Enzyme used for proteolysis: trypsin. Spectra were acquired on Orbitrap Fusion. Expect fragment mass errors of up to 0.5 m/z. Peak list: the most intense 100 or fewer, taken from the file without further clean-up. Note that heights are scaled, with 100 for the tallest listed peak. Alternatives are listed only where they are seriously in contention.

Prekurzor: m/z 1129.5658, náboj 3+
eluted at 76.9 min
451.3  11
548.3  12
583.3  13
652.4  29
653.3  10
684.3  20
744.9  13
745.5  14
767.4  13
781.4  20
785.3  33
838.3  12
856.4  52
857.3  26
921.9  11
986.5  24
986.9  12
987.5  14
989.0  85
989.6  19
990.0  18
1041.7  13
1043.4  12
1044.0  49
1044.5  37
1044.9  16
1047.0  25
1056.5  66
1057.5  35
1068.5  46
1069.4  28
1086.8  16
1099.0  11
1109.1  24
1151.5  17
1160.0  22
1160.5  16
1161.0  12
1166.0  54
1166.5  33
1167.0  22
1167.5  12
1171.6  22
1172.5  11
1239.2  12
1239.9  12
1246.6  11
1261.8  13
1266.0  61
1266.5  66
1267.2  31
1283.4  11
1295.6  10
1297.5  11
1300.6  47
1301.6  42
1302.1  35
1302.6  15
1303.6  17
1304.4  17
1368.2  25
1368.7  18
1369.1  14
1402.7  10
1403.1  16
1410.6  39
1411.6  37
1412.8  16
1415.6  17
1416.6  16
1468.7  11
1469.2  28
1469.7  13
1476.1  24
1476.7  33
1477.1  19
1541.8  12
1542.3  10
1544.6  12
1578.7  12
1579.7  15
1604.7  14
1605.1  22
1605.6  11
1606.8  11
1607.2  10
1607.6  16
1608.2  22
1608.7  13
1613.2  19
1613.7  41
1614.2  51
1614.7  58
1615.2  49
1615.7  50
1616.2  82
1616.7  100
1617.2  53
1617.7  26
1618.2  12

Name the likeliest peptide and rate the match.
(tmtpro)-MFTTAPDQVDK(tmtpro)EDEDFQESNK(tmtpro) (99%)

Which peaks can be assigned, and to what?
y11 2+ (989.0), y6 (1056.5), y16 2+ (1266.5), b15 2+ (1166.0), b5 (856.4), b13 2+ (1044.0), y8 (1300.6), b7 (1068.5), b10 (1410.6), y6 isotope (1057.5), b4 (785.3), y20 2+ (1476.7), y3 (652.4), b7 isotope (1069.4), b20 2+ (1469.2), b5 isotope (857.3), b18 2+ (1368.2), b12 2+ (986.5), y7 (1171.6), y14 2+ (1160.0), b3 (684.3), y4 (781.4), y9 (1415.6), b17 2+ (1303.6), y9 isotope (1416.6), b2 (583.3), b4-H2O (767.4), y10 (1544.6), y2-NH3 (548.3), y1 (451.3), y7 isotope (1172.5), b11 2+ (921.9), b9 (1295.6), y19 2+ or b19-H2O 2+ (1402.7), y3 isotope (653.3)